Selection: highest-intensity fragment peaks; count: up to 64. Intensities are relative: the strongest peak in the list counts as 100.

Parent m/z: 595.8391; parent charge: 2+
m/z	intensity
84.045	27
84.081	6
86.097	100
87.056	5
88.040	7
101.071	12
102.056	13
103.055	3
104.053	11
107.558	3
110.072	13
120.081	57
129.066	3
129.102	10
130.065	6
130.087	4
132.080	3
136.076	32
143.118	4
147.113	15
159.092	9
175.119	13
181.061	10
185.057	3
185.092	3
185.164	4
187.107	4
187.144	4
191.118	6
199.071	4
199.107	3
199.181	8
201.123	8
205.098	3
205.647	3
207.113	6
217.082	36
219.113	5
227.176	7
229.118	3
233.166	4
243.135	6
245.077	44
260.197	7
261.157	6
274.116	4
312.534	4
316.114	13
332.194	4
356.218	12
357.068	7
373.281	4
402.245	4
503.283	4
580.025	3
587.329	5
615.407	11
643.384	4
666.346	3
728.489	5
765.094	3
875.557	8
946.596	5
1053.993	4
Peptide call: DEAFIIELLK, probability 99%
Formula: C56H91N11O17
Calculated mass: 1189.6594 Da
Bonds covered: 7 of 9
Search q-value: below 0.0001
Matched peaks: 147.113 (y1), 260.197 (y2), 373.281 (y3), 615.407 (y5), 728.489 (y6), 875.557 (y7), 946.596 (y8), 245.077 (b2), 316.114 (b3), 129.102 (y1-H2O), 130.087 (y1-NH3), 88.040 (a1), 217.082 (a2), 587.329 (precursor-NH3^2), 191.118 (int AF-CO), 199.181 (int II-CO), 219.113 (int AF), 227.176 (int II), 243.135 (int IE), 332.194 (int AFI), 356.218 (int IIE), 503.283 (int FIIE), 84.045 (imm E-H2O), 84.081 (imm K-NH3), 86.097 (imm L/I), 102.056 (imm E), 120.081 (imm F)

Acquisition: The sample was digested using trypsin. Note that fragmentation was by HCD.